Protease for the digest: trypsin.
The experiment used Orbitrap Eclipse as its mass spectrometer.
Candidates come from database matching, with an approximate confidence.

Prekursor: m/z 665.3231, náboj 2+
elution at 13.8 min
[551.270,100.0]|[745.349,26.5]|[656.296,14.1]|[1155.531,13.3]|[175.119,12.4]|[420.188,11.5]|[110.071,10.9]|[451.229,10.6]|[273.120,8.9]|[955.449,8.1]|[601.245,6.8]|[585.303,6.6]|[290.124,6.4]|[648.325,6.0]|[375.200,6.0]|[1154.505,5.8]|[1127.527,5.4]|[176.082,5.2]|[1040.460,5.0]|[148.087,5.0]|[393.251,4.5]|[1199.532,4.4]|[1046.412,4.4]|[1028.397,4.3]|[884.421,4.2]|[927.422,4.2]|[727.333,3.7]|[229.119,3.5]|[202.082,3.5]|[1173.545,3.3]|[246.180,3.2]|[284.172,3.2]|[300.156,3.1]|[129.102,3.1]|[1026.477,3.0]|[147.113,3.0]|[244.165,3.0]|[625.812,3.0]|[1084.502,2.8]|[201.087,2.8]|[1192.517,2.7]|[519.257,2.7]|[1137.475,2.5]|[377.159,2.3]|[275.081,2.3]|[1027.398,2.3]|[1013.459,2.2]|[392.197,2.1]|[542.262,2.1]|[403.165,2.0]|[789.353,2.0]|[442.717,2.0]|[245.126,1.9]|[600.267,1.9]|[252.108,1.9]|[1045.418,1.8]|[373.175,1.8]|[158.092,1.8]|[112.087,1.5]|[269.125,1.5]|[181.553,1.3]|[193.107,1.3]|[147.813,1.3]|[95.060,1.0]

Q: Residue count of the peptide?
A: 12 residues in total.

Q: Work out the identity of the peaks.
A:
ion	m/z
y1 +R	175.12
y3 +AE	375.20
y7	745.35
y7²⁺	373.18
y8²⁺ +R	451.23
y10²⁺ +AE	551.27
b2 +LD	229.12
b3 +A	300.16
b5 +ER	585.30
b9	955.45
b11 +AE	1155.53
y1-NH3	158.09
y7-H2O	727.33
y8-NH3	884.42
y8-NH3²⁺	442.72
y9-NH3	1013.46
y10-NH3	1084.50
y10-H2O²⁺	542.26
y11-NH3	1199.53
y11-NH3²⁺	600.27
internal-AE	201.09
R-NH3 immonium	112.09

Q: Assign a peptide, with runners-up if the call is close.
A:
#1 LDAERPSGEAER, high, 99%